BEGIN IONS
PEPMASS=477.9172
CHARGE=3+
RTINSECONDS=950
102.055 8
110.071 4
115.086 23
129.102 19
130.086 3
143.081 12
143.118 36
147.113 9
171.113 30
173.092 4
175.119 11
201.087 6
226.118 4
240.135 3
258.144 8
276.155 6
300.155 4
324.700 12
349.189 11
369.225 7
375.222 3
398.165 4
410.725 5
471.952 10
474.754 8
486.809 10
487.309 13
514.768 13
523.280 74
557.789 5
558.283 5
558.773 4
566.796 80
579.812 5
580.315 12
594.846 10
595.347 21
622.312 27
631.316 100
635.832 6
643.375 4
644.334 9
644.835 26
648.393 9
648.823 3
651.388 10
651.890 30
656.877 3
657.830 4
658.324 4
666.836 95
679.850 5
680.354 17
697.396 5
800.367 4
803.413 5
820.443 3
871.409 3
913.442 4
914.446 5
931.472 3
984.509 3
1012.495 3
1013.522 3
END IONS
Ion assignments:
m/z 175.119: y1+
m/z 648.393: y5+
m/z 324.700: y5++
m/z 820.443: y7+
m/z 410.725: y7++
m/z 474.754: y8++
m/z 523.280: y9++
m/z 566.796: y10++
m/z 631.316: y11++
m/z 666.836: y12++
m/z 171.113: b2+
m/z 300.155: b3+
m/z 803.413: y7-NH3+
m/z 931.472: y8-NH3+
m/z 514.768: y9-NH3++
m/z 557.789: y10-H2O++
m/z 558.283: y10-NH3++
m/z 622.312: y11-H2O++
m/z 657.830: y12-H2O++
m/z 658.324: y12-NH3++
m/z 143.118: a2+
m/z 173.092: AE-CO internal
m/z 201.087: AE internal
m/z 226.118: PQ internal
m/z 398.165: PQGD internal
m/z 102.055: immonium E
Assignment: VAESPQGDAVRFR 99%
Modified residues: none | Elemental formula: C61H98N20O20 | Matched intensity: 62% | Cleavages seen: 8 of 12 | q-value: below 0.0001 | Protein: KH domain protein (Amuc_1820, B2UN27) | Protein's organism: Akkermansia muciniphila | Observed mass: 1430.730 Da | Order not fixed by the main ion series: G7-D8, A9-F12

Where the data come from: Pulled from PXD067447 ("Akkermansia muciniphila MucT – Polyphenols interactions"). Taxon: Akkermansia muciniphila ATCC BAA-835. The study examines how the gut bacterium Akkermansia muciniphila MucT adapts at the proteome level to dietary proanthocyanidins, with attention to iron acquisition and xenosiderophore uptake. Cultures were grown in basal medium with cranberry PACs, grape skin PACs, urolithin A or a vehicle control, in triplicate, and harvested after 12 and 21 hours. The sample: strain: MucT (ATCC BAA-835); material: cells; medium: basal medium; treatment: vehicle control; time: 21 h. Digestion enzyme: trypsin. Measured on Orbitrap Exploris 480 (HCD).